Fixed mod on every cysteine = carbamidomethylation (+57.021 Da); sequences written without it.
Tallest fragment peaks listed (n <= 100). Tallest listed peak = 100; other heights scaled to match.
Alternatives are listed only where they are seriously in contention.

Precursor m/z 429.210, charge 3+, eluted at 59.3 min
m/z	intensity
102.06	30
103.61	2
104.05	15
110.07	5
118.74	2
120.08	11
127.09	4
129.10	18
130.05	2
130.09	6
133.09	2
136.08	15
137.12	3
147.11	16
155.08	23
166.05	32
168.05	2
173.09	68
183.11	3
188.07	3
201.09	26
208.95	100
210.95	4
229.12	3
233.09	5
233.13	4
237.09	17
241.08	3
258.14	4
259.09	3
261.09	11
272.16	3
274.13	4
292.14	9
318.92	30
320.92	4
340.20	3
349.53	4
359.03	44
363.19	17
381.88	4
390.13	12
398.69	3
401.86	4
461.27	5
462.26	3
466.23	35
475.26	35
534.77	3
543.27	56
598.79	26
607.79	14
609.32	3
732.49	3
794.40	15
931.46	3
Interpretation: AEGPHGQFVSEK
Assignment confidence: near certain, 99%
Formula: C56H84N16O19
Explained intensity: 47%
Bonds covered: 8 of 11
Protein match: Carbonyl reductase [NADPH] 1 (CBR1, P16152)
Residues: 261-272
Order not fixed by the main ion series: G3-P4, G6-Q7, S10-E11
Peaks accounted for: [(147.11, "y1"), (363.19, "y3"), (462.26, "y4"), (609.32, "y5"), (794.40, "y7"), (931.46, "y8"), (466.23, "y8++"), (543.27, "y10++"), (607.79, "y11++"), (201.09, "b2"), (129.10, "y1-H2O"), (130.09, "y1-NH3"), (258.14, "y2-H2O"), (598.79, "y11-H2O++"), (173.09, "a2"), (292.14, "internal GPH"), (102.06, "Imm-E"), (110.07, "Imm-H"), (120.08, "Imm-F")]

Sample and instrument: The sample was prepared from Homo sapiens. Sample details: material: FFPE prostate tissue; method: super-SILAC spike-in, SAX fractionation, Q Exactive. Ions fragmented via HCD.